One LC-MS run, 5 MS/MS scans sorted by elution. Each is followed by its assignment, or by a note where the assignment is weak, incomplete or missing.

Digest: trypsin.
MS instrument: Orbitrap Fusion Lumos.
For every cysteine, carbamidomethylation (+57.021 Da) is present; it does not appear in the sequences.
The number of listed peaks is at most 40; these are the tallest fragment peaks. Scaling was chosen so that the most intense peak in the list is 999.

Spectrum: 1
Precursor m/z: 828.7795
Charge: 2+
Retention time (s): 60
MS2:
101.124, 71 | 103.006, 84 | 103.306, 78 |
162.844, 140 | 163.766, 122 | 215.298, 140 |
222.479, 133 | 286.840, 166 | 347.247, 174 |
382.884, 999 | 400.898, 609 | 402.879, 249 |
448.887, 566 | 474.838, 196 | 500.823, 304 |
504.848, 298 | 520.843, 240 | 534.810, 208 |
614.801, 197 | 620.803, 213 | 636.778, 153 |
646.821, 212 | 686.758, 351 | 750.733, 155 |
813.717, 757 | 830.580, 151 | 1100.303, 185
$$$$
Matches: not identified

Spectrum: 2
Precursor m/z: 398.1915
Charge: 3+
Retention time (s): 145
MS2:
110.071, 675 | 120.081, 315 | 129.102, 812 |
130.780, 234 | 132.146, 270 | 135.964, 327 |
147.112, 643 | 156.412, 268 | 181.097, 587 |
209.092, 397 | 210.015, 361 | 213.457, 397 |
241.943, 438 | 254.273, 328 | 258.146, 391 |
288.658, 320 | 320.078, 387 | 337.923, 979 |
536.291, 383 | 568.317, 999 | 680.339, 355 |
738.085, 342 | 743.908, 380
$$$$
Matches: no reliable match

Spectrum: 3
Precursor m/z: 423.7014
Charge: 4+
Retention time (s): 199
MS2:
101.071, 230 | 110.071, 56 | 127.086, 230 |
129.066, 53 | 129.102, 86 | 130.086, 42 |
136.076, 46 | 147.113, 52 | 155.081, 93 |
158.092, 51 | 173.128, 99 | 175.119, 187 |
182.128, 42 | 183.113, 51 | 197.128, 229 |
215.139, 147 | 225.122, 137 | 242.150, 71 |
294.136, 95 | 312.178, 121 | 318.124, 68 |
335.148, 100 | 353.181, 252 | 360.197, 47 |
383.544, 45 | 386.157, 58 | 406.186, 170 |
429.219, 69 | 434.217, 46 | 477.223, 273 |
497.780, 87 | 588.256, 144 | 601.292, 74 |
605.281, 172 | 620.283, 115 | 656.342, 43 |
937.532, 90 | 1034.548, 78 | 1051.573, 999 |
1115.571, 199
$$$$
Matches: no confident match

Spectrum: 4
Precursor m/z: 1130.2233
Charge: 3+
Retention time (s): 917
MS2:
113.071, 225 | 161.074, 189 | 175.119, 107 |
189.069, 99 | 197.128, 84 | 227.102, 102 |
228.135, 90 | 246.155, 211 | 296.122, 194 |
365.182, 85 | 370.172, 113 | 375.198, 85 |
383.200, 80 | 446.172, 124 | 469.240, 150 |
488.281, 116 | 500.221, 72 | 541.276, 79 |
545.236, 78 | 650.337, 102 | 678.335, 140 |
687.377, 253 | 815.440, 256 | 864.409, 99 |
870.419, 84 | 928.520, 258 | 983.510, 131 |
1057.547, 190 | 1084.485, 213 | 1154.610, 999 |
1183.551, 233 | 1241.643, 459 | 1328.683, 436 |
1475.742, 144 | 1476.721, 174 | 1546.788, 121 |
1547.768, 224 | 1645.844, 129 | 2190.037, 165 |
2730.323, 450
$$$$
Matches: no peptide assigned

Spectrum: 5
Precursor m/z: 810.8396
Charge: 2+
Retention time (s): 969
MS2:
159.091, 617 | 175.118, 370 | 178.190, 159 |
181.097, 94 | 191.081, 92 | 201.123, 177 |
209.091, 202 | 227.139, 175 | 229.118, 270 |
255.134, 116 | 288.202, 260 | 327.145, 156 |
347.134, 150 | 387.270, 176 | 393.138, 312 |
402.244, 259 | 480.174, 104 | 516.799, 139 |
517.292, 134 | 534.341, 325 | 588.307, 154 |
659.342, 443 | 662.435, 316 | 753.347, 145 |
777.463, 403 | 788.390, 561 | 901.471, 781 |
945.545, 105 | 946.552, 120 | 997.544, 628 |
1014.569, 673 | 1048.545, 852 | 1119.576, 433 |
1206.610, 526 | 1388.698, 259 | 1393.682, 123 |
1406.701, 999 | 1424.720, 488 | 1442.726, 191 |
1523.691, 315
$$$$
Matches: no confident match